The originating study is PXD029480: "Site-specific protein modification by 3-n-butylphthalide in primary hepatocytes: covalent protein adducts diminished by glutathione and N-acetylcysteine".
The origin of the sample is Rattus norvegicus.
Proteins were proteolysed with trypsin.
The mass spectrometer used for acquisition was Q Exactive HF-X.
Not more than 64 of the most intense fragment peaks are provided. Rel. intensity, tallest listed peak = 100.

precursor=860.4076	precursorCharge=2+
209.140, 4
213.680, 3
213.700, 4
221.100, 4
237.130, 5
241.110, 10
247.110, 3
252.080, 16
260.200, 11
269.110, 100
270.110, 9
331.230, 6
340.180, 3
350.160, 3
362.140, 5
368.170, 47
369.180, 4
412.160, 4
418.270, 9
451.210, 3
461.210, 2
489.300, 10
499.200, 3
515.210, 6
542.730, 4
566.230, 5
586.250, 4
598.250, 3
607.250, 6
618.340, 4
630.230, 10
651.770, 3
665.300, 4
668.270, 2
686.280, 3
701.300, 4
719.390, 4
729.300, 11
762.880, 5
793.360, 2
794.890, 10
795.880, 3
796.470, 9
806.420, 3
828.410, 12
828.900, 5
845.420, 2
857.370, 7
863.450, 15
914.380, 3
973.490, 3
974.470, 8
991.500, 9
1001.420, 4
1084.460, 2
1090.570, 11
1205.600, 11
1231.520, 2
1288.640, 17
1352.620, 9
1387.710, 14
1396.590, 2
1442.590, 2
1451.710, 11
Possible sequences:
- MHVM[+15.9949]DVQGSTEASAIK	99%
Modifications: oxidation on M4; Calculated monoisotopic mass: 1718.7968 Da; Explained intensity: 76%; Bond coverage: 14 of 15; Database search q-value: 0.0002; Precursor neutral mass: 1718.801 Da; Residues whose order the peaks leave open: I15-K16
Assignments:
m/z 241.110: a2
m/z 247.110: int. VM[+15.9949]
m/z 260.200: y2
m/z 269.110: b2
m/z 331.230: y3
m/z 340.180: a3
m/z 350.160: b3-H2O
m/z 368.170: b3
m/z 418.270: y4
m/z 451.210: b4-CH4SO
m/z 489.300: y5
m/z 515.210: b4
m/z 542.730: b10-H2O^2+
m/z 607.250: b11-H2O^2+
m/z 618.340: y6
m/z 630.230: b5
m/z 651.770: b12^2+
m/z 665.300: b6-CH4SO
m/z 686.280: b13-H2O^2+
m/z 719.390: y7
m/z 729.300: b6
m/z 762.880: y15-CH4SO^2+
m/z 793.360: b7-CH4SO
m/z 794.890: y15^2+
m/z 806.420: y8
m/z 845.420: y9-H2O
m/z 857.370: b7
m/z 863.450: y9
m/z 914.380: b8
m/z 973.490: y10-H2O
m/z 974.470: y10-NH3
m/z 991.500: y10
m/z 1001.420: b9
m/z 1084.460: b10-H2O
m/z 1090.570: y11
m/z 1205.600: y12
m/z 1231.520: b11
m/z 1288.640: y13-CH4SO
m/z 1352.620: y13
m/z 1442.590: b14-H2O
m/z 1451.710: y14